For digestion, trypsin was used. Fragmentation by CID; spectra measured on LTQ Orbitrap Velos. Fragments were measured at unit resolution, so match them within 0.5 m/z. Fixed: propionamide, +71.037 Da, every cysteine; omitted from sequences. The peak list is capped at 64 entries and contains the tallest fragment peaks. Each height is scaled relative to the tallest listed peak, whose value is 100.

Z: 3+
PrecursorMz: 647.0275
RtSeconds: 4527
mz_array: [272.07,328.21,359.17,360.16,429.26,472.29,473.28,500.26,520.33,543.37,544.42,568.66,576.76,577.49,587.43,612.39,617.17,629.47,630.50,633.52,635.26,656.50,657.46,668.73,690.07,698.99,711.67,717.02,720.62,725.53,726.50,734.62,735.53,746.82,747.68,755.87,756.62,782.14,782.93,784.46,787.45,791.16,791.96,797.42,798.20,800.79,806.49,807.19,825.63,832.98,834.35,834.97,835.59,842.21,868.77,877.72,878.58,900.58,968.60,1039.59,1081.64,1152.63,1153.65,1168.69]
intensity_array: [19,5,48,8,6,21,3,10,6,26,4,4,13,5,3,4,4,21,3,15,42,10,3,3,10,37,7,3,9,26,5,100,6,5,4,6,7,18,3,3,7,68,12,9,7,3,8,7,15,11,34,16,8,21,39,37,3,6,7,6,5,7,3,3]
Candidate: GQAATAPTDLIIMLALSPR (0.99)
PTMs: none; Monoisotopic mass: 1938.0608 Da; Error: -0.1 ppm; Share of listed intensity explained: 73%; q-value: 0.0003; Order not shown by the fragments: G1-Q2, P7-I11, P18-R19
Fragment matches: 734.62 [b15(2+)] | 791.16 [b16(2+)] | 359.17 [y3] | 698.99 [b14(2+)] | 877.72 [y17(2+)] | 834.35 [b17(2+)] | 725.53 [b15-18(2+)] | 543.37 [y5] | 472.29 [y4] | 842.21 [y16(2+)] | 272.07 [y2 or y5(2+)] | 782.14 [b16-18(2+)] | 825.63 [b17-18(2+)] | 633.52 [b13-18(2+)] | 576.76 [b12(2+)] | 832.98 [y16-18(2+)] | 656.50 [y6] | 690.07 [b14-18(2+)] | 500.26 [b6] | 797.42 [y15-18(2+)] | 720.62 [y13(2+)] | 806.49 [y15(2+)] | 360.16 [y3 iso1] | 787.45 [y7] | 1152.63 [b12] | 429.26 [b5] | 900.58 [y8] | 520.33 [b11(2+)] | 755.87 [y14(2+)] | 1039.59 [b11] | 328.21 [b4] | 612.39 [y11-18(2+)] | 544.42 [y5 iso1] | 657.46 [y6 iso1] | 473.28 [y4 iso1] | 1153.65 [b12 iso1]